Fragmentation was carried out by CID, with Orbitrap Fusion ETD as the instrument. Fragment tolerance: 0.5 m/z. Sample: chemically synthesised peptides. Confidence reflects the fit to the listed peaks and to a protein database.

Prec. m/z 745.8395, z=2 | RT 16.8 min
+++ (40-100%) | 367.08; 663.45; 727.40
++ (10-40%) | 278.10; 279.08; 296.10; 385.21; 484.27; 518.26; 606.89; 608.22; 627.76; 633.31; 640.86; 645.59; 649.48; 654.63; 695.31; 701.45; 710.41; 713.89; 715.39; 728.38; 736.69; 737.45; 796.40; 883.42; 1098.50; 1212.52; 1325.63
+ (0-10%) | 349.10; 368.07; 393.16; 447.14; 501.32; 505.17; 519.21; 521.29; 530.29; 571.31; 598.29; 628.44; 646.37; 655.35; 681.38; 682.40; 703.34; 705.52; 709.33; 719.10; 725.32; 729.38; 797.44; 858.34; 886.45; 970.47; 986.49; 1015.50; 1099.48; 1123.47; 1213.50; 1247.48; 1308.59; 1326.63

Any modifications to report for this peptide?
Yes. Reportable: oxidation on M13.

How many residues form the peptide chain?
Its length is 13 residues.

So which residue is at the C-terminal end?
M, that is, methionine.

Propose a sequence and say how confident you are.
APAQHQYSSQNLM[Oxidation]
Certainty: high

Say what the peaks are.
y3 = 393.16; y4 = 521.29; y5 = 608.22; y6 = 695.31; y7 = 858.34; y8 = 986.49; y9 = 1123.47; y12 2+ = 710.41; b5 = 505.17; b6 = 633.31; b7 = 796.40; b8 = 883.42; b9 = 970.47; b10 = 1098.50; b11 = 1212.52; b11 2+ = 606.89; b12 = 1325.63; b12 2+ = 663.45; y12-H2O 2+ = 701.45; b12-NH3 = 1308.59; precursor-H2O 2+ = 736.69; b7 isotope = 797.44; b10 isotope = 1099.48; b11 isotope = 1213.50; b12 isotope = 1326.63

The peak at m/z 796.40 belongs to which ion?
The signal at m/z 796.40 corresponds to b7, namely the first 7 residues (APAQHQY), charge 1+.

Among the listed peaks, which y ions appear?
y3, y4, y5, y6, y7, y8, y9 and y12.

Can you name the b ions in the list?
b5, b6, b7, b8, b9, b10, b11 and b12.